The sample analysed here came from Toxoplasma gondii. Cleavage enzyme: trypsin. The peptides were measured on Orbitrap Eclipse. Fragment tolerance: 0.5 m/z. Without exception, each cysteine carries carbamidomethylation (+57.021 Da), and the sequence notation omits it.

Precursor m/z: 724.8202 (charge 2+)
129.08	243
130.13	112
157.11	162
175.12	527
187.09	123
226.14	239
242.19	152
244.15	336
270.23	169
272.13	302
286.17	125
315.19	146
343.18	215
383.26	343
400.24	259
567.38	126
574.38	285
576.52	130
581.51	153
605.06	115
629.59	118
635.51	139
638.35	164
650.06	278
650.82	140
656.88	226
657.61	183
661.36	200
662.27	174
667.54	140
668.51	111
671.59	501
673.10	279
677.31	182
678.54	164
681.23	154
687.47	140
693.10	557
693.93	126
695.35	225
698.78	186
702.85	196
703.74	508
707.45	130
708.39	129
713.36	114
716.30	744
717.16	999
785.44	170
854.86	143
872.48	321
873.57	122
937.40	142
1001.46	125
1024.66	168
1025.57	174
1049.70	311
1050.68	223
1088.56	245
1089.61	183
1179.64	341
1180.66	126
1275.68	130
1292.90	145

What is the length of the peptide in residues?
Its length is 14 residues.

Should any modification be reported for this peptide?
Yes. Present: oxidation on M12.

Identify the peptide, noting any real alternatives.
SSSVSESFASSM(ox)AR (99%)

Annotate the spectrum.
157.11  b_2-H2O or y_1-H2O
175.12  y_1 or b_2
244.15  b_3-H2O
343.18  b_4-H2O
567.38  y_5
638.35  y_6
716.30  p-H2O^2
785.44  y_7
872.48  y_8
873.57  y_8+i
1001.46  y_9
1088.56  y_10
1089.61  y_10+i

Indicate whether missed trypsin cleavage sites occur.
No missed cleavages.